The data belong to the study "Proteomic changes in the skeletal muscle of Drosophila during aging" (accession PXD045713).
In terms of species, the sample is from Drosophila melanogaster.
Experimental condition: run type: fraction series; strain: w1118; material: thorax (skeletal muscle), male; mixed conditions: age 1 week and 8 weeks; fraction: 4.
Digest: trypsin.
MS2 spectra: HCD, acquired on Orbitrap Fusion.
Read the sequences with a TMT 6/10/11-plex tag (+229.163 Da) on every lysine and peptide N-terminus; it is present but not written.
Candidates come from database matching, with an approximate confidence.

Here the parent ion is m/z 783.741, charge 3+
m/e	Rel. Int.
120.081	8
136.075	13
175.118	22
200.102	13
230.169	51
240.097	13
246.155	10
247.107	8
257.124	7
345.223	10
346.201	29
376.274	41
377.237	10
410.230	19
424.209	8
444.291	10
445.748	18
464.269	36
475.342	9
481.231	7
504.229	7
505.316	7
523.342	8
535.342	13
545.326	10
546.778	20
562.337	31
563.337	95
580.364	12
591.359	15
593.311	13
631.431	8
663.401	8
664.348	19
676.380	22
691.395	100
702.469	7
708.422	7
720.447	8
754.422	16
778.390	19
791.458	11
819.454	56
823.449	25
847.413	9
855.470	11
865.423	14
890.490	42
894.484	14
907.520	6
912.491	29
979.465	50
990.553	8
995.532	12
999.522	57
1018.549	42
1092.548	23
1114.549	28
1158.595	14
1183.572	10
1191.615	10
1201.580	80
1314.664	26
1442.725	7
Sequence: EFSANSNLVYTAFNGEK
Match probability: 0.98
Modified residues: only the fixed ones; Monoisotopic mass: 2348.2054 Da; Bond coverage: 14 of 16; Protein: Apolipophorins (apolpp, Q9V496); Location: 1594-1610; Measured neutral mass: 2348.201 Da
Interpreted peaks: 120.081 -> imm(F) | 136.075 -> imm(Y) | 230.169 -> whole tag | 376.274 -> y1 | 505.316 -> y2 | 562.337 -> y3 | 593.311 -> b3 | 664.348 -> b4 | 676.380 -> y4 | 778.390 -> b5 | 823.449 -> y5 | 847.413 -> b6-H2O | 865.423 -> b6 | 894.484 -> y6 | 979.465 -> b7 | 995.532 -> y7 | 1092.548 -> b8 | 1158.595 -> y8 | 1191.615 -> b9